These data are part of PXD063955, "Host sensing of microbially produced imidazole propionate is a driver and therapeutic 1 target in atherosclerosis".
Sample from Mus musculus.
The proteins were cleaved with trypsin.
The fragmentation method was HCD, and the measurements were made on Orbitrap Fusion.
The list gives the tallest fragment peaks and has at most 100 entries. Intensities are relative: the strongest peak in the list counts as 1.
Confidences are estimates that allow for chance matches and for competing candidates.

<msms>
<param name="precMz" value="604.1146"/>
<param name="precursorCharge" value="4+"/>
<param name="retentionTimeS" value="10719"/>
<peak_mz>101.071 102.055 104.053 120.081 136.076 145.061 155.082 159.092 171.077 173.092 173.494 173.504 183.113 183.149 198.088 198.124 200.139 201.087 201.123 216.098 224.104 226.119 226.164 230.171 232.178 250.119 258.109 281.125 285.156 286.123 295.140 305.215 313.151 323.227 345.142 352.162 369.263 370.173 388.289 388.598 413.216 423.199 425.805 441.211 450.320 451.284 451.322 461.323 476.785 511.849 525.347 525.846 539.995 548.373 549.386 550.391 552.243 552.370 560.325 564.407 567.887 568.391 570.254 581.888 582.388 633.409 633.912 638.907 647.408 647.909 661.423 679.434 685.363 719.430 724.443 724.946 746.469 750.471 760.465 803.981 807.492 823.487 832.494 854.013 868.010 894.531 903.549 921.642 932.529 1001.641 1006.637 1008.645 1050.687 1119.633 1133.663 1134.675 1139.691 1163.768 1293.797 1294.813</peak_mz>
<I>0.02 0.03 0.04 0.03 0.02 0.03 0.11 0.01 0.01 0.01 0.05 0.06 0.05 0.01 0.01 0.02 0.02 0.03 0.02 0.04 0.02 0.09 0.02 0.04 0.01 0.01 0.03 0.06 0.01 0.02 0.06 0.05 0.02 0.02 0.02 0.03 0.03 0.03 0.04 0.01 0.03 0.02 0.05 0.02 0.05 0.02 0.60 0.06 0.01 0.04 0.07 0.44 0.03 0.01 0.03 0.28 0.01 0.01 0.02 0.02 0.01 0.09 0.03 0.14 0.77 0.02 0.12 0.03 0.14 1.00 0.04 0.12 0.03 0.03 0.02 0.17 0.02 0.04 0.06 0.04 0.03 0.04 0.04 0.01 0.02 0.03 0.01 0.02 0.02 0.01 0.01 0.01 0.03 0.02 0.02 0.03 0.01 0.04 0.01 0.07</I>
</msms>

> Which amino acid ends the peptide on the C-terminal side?
K, that is, lysine.

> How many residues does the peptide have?
Residues: 15.

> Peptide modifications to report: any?
Yes - a TMTpro tag on the N-terminus, a TMTpro tag on K1 and a TMTpro tag on K15.

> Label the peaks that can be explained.
451.322 is y1+ +K(tmtpro), 226.164 is y1++, 550.391 is y2+ +V, 679.434 is y3+ +E, 750.471 is y4+ +A, 807.492 is y5+ +G, 894.531 is y6+ +S, 1119.633 is y9+ +PGA, 560.325 is y9++, 369.263 is b1++ +(tmtpro)-K(tmtpro), 425.805 is b2++ +I, 921.642 is b3+ +A, 461.323 is b3++, 1050.687 is b4+ +E, 525.846 is b4++, 1163.768 is b5+ +L, 582.388 is b5++, 1294.813 is b6+ +M, 647.909 is b6++, 724.946 is b8++ +PG, 760.465 is b9++ +A, 803.981 is b10++ +S, 832.494 is b11++ +G, 868.010 is b12++ +A, 932.529 is b13++ +E, 661.423 is y3-H2O+, 638.907 is b6-H2O++, 823.487 is b11-H2O++, 145.061 is int SG, 155.082 is int PG, 173.092 is int AE-CO, 198.088 is int GAS-H2O, 201.087 is int AE, 216.098 is int GAS, 226.119 is int PGA, 258.109 is int GAE, 286.123 is int MPG, 313.151 is int PGAS, 345.142 is int SGAE, 370.173 is int PGASG, 441.211 is int PGASGA, 102.055 is imm E, 104.053 is imm M, 305.215 is cleaved tag

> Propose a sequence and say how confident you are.
(tmtpro)-K(tmtpro)IAELMPGASGAEVK(tmtpro) (99%)

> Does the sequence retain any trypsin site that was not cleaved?
Number missed: 1, directly after K1.

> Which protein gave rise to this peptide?
26S proteasome regulatory subunit 8 (Psmc5, P62196), residues 346 to 360.